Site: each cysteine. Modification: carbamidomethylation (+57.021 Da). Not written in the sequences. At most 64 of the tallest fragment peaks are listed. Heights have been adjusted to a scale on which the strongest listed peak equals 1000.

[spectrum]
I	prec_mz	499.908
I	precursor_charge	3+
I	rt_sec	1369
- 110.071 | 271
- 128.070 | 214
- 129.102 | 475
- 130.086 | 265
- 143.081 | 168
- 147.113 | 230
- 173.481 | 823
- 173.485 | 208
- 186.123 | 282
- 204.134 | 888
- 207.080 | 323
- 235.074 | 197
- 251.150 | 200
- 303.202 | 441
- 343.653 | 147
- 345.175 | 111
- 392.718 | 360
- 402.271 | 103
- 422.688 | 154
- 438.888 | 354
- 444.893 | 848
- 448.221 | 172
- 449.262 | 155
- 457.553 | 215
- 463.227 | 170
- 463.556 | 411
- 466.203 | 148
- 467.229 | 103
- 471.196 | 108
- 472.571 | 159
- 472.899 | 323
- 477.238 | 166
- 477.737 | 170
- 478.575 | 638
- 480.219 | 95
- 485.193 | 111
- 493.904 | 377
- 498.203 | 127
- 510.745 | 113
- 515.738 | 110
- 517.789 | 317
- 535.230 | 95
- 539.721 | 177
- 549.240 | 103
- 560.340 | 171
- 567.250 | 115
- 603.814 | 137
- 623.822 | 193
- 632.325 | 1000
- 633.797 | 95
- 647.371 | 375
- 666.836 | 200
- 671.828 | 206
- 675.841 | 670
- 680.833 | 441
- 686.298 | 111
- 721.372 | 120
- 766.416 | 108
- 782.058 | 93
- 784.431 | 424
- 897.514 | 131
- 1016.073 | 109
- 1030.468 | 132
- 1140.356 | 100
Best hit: M[+15.9949]SGGDHLHSGTVVGK
Probability correct: 99%
PTMs: oxidation on M1
Molecular formula: C61H100N20O22S
Calculated mass: 1496.7042 Da
Cleavages seen: 13 of 14
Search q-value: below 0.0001
Protein match: Ribulose bisphosphate carboxylase large chain (rbcL, P00877)
Residues: 320-334
Order not shown by the fragments: G4-D5
Peak labels:
110.07,immonium H
129.10,y1-H2O
130.09,y1-NH3
147.11,y1
186.12,y2-H2O
204.13,y2
207.08,a2
235.07,b2
251.15,int(HL)
303.20,y3
345.18,int(SGTV)
392.72,y8^2
402.27,y4
449.26,y9^2
478.58,p-CH4SO^3
493.90,p-H2O^3
498.20,b10^2
517.79,y10^2
539.72,b11-H2O^2
560.34,y6
603.81,y12^2
632.33,y13^2
647.37,y7
666.84,y14-H2O^2
675.84,y14^2
766.42,y8-H2O
784.43,y8
897.51,y9

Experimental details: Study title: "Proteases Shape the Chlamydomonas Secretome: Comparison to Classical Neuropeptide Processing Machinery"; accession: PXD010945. The specimen is from Chlamydomonas reinhardtii. Experimental condition: material: soluble secretome of mating gametes; extract: SDS-PAGE gel slice, tryptic digest. The digest was prepared with trypsin. Measured on Orbitrap Fusion (HCD).